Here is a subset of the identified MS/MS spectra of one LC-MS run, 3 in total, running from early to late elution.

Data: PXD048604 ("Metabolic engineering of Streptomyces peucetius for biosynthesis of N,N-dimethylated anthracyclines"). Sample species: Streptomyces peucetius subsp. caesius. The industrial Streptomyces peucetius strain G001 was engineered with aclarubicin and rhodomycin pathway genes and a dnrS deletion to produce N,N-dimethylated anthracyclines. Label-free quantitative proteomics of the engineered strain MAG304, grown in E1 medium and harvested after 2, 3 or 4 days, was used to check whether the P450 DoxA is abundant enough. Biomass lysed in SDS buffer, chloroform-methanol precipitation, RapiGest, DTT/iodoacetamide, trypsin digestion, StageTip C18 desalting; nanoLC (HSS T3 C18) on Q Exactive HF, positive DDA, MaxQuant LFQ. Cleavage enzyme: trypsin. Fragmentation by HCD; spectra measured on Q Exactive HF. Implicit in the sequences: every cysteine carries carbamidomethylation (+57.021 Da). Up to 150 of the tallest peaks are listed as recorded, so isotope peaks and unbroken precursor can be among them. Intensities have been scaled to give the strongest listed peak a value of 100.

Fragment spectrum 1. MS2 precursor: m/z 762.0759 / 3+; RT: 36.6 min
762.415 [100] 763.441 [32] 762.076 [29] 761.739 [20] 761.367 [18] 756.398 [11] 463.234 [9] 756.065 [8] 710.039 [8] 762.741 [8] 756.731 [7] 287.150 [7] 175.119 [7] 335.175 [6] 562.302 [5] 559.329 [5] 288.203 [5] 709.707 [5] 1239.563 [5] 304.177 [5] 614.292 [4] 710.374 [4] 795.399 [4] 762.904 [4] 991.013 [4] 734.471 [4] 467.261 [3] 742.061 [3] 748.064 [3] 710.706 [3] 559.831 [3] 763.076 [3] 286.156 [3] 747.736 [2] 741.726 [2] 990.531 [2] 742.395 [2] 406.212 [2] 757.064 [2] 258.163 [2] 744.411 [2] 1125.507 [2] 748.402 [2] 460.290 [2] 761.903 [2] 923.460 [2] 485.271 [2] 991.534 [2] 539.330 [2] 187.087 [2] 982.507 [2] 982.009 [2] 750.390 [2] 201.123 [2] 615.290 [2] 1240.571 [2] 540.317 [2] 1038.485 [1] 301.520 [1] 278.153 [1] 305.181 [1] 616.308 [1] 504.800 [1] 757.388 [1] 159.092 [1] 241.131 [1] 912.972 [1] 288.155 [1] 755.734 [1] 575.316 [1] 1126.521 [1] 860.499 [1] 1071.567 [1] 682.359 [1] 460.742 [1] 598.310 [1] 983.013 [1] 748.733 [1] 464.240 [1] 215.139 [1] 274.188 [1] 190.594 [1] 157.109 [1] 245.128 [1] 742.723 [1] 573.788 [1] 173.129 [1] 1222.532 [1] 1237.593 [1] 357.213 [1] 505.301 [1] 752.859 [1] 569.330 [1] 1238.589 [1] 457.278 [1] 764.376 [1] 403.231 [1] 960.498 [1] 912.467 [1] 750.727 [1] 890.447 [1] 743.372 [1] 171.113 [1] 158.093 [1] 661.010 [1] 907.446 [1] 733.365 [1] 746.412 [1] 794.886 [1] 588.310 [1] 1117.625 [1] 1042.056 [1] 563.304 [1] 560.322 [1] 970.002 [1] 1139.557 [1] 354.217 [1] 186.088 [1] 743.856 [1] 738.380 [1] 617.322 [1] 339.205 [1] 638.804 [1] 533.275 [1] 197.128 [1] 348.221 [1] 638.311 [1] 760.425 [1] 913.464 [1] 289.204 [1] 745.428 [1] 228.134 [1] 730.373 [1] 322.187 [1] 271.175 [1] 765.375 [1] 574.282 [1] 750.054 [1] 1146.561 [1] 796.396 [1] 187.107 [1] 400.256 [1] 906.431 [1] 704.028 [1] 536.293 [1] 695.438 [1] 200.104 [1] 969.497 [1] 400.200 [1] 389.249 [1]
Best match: FRPSFERPEELAERPAPVR with an M+1 precursor [near certain]
Chemical formula: C102H159N31O29
Bonds covered: 10 of 18
Fragment annotation:
ion	m/z
y1-H2O	157.109
y1-NH3	158.093
y1	175.119
y2	274.188
b2-NH3	287.150
b2-NH3 isotope	288.155
b2	304.177
b2 isotope	305.181
y6++	348.221
y3-NH3	354.217
b7++	460.742
y9++	504.800
y9++ isotope	505.301
y5	539.330
y10-H2O++	560.322
y10++	569.330
b9++	573.788
b5-H2O	617.322
b10++	638.311
y12++	682.359
y6	695.438
b12++	730.373
precursor-H2O+++	755.734
precursor-NH3+++	756.065
precursor-NH3+++ isotope	756.398
precursor-NH3+++ 2nd isotope	756.731
precursor-NH3+++ 3rd isotope	757.064
y13++	760.425
precursor+++	761.739
precursor+++ isotope	762.076
b6	764.376
b6 isotope	765.375
b13++	794.886
b15-H2O++	912.467
b15-NH3++	912.972
y17-NH3++	982.009
y17-NH3++ isotope	982.507
y17-NH3++ 2nd isotope	983.013
y17++	990.531
b9	1146.561

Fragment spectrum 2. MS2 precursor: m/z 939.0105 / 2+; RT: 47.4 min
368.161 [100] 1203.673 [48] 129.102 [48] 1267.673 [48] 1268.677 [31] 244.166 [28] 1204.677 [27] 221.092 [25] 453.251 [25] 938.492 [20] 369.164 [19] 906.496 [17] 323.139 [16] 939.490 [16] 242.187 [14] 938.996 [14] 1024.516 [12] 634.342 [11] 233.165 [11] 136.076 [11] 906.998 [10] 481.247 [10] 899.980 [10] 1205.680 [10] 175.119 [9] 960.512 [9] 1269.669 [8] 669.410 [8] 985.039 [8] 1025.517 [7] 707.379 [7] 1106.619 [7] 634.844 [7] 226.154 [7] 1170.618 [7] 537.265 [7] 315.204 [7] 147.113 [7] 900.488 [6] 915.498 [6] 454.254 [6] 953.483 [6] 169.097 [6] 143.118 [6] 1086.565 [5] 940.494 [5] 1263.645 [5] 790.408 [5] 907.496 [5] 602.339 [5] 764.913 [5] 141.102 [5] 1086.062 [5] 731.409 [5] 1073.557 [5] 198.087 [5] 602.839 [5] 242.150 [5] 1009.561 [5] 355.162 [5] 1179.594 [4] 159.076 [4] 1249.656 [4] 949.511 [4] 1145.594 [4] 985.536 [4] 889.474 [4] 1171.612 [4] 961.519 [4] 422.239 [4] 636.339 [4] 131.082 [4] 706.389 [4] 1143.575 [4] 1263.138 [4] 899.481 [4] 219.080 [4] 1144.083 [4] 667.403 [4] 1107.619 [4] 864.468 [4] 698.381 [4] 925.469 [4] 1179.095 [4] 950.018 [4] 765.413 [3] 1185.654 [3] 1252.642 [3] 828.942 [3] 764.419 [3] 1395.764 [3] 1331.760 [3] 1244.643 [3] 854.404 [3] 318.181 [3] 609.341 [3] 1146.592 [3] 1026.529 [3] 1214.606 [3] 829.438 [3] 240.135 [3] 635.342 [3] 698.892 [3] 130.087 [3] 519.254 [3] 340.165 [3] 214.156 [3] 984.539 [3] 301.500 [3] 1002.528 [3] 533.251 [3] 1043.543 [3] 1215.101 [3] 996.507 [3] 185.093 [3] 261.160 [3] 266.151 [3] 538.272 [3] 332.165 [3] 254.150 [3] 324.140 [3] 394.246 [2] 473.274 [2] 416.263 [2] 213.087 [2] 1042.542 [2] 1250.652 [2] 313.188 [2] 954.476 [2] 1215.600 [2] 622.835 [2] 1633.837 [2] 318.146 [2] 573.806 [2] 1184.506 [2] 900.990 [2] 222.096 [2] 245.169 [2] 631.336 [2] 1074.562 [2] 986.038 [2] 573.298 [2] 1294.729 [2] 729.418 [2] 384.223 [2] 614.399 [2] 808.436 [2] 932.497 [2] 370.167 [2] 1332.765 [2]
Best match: YGFIKPPAGVDVAM[Oxidation]VAPK with an M+1 precursor [near certain]
Chemical formula: C88H138N20O23S
Bonds covered: 12 of 17
Taxon: Streptomyces peucetius
Fragment annotation:
ion	m/z
y1-H2O	129.102
y1-NH3	130.087
imm Y	136.076
y1	147.113
b2	221.092
b2 isotope	222.096
y2-H2O	226.154
y2	244.166
y2 isotope	245.169
internal PPA	266.151
y3	315.204
internal VAM[Oxidation]	318.146
internal GFI	318.181
a3	340.165
b3	368.161
b3 isotope	369.164
b3 2nd isotope	370.167
internal KPPA	394.246
internal PPAGV	422.239
a4	453.251
a4 isotope	454.254
b4	481.247
internal PPAGVD	537.265
internal PPAGVD isotope	538.272
b11++	573.298
y13-CH4SO++	602.339
y13-CH4SO++ isotope	602.839
b5	609.341
b12++	622.835
y13++	634.342
y13++ isotope	634.844
y13++ 2nd isotope	635.342
y14++	698.381
b6	706.389
y7	731.409
y10	1002.528
y11-CH4SO	1009.561
y11	1073.557
y11 isotope	1074.562
y12-CH4SO	1106.619
y12-CH4SO isotope	1107.619
b11	1145.594
b11 isotope	1146.592
y12	1170.618
y12 isotope	1171.612
y13-CH4SO	1203.673
y13-CH4SO isotope	1204.677
y13-CH4SO 2nd isotope	1205.680
b12	1244.643
y13-H2O	1249.656
y13-H2O isotope	1250.652
y13	1267.673
y13 isotope	1268.677
y13 2nd isotope	1269.669
y14-CH4SO	1331.760
y14-CH4SO isotope	1332.765
y14	1395.764

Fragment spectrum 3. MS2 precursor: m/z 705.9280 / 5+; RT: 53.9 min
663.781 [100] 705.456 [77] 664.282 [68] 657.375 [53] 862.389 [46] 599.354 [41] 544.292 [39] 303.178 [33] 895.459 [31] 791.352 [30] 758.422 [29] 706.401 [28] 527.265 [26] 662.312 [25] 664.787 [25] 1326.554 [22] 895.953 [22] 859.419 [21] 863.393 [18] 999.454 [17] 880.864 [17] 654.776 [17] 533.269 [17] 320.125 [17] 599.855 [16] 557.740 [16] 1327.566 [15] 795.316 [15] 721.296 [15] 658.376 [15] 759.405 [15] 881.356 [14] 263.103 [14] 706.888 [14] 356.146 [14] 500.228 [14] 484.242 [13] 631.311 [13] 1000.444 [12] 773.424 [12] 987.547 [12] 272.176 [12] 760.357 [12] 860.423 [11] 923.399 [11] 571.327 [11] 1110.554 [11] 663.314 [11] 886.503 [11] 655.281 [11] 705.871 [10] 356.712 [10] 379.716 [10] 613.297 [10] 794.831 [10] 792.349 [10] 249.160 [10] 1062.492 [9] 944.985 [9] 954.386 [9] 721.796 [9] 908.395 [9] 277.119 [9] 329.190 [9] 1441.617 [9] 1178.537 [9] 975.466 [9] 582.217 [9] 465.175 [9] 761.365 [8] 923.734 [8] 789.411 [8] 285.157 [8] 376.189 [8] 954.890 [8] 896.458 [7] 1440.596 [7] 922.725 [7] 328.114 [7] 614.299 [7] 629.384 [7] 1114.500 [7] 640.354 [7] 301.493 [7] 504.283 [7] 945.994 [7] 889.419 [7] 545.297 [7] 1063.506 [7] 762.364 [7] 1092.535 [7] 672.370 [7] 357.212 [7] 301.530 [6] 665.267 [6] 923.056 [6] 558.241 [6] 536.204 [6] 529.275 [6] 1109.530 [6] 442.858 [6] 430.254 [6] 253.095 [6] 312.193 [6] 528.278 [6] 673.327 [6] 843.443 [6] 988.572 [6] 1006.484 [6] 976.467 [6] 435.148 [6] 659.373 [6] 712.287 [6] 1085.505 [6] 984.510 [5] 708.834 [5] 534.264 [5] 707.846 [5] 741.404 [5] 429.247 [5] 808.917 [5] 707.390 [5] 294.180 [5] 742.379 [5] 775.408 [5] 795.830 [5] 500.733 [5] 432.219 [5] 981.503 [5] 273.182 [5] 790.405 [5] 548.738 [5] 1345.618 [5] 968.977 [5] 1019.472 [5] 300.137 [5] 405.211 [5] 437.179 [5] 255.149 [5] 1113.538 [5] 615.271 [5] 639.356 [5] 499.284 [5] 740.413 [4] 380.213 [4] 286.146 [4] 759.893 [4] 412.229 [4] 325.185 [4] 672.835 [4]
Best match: KMGINLTPEEKFEVFGDFDPDDHAEETEQR with an M+2 precursor [near certain]
Chemical formula: C153H227N39O55S
Bonds covered: 18 of 29
Fragment annotation:
ion	m/z
internal DH	253.095
internal DF	263.103
internal FE	277.119
internal GIN	285.157
y2-NH3	286.146
internal LTP-H2O	294.180
b3-NH3	300.137
y2	303.178
internal LTP	312.193
internal FGD	320.125
internal DPD	328.114
b6++	329.190
internal PEE	356.146
internal FEV	376.189
b7++	379.716
internal EKF	405.211
b4	430.254
y3	432.219
internal GDFD	435.148
y11+++	442.858
internal PDDH	465.175
b9-NH3++	484.242
y8++	500.228
y8++ isotope	500.733
internal KFEV	504.283
b5-NH3	527.265
y4	533.269
b5	544.292
b5 isotope	545.297
y9-H2O++	548.738
y9++	557.740
y9++ isotope	558.241
a6	629.384
internal PEEKF	631.311
b6-H2O	639.356
b6-NH3	640.354
y11-H2O++	654.776
y11-H2O++ isotope	655.281
b6	657.375
b6 isotope	658.376
b6 2nd isotope	659.373
y5	662.312
y5 isotope	663.314
y11++	663.781
y11++ isotope	664.282
y11++ 2nd isotope	664.787
y12-H2O++	712.287
y12++	721.296
y12++ isotope	721.796
b7-H2O	740.413
b7-NH3	741.404
b7	758.422
y6	791.352
y6 isotope	792.349
y13++	794.831
b14++	808.917
y7	862.389
y7 isotope	863.393
y15++	880.864
y23+++	922.725
y23+++ isotope	923.056
y16++	954.386
y16++ isotope	954.890
b9	984.510
y8	999.454
y11	1326.554
y11 isotope	1327.566